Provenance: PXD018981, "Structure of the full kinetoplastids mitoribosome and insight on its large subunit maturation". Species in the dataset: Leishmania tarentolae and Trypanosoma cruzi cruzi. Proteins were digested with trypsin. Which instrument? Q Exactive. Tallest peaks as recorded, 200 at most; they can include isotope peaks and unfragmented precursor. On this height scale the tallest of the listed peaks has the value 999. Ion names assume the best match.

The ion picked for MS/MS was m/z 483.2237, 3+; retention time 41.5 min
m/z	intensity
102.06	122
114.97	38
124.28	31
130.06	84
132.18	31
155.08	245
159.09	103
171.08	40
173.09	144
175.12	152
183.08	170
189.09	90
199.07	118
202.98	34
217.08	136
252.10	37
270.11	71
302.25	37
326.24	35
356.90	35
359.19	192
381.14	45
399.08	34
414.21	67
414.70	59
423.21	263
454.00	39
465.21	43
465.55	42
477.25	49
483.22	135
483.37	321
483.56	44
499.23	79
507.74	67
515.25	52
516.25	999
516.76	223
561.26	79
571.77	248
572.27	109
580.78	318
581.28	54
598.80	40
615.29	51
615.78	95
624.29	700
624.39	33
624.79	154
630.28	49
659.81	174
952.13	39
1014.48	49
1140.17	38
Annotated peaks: a1 (102.06) | immonium W (159.09) | a2 (173.09) | y1 (175.12) | b2-H2O (183.08) | int SE-CO (189.09) | int SE-H2O (199.07) | int SE (217.08) | b3-H2O (270.11) | y5++ (359.19) | y3-H2O (414.21) | y6-NH3++ (414.70) | y6++ (423.21) | p+++ (483.22) | p+++ isotope (483.56) | y7-NH3++ (507.74) | y7++ (516.25) | y7++ isotope (516.76) | y4 (561.26) | y8-H2O++ (571.77) | y8-H2O++ isotope (572.27) | y8++ (580.78) | y8++ isotope (581.28) | y9-NH3++ (615.78) | y9++ (624.29) | y9++ isotope (624.79) | y10++ (659.81) | y7-NH3 (1014.48)
Proposed sequence: EASEWQREQER - 0.99
Mods: none
Precursor error: +0.3 ppm
Measured neutral mass: 1446.649 Da